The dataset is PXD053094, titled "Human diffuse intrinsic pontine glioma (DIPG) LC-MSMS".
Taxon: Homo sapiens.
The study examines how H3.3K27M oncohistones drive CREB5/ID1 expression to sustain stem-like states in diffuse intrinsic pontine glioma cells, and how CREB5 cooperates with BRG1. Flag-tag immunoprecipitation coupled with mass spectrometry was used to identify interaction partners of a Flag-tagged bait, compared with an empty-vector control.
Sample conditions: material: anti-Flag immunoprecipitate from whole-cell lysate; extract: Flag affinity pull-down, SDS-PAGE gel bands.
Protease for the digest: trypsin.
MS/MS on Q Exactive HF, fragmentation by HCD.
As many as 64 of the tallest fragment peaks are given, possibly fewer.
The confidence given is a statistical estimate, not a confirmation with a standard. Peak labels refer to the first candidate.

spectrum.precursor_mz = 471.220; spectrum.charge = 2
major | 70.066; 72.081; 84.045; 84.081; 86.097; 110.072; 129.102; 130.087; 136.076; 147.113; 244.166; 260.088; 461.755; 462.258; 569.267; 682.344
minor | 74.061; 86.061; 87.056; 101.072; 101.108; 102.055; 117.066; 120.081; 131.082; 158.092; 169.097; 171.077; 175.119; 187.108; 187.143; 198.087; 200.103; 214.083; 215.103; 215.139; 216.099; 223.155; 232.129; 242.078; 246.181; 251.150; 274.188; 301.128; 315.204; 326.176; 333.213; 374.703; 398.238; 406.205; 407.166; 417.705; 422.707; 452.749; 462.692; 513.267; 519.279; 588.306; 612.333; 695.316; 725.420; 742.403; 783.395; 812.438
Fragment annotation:
mz,ion
175.12,y(1)+
406.21,y(4)+
569.27,y(5)+
260.09,b(2)+
158.09,y(1)-NH3+
242.08,b(2)-H2O+
117.07,a(1)+
86.10,immonium L/I
136.08,immonium Y
Proposed peptide: [Carbamidomethyl]-SDLYSSGR (70%)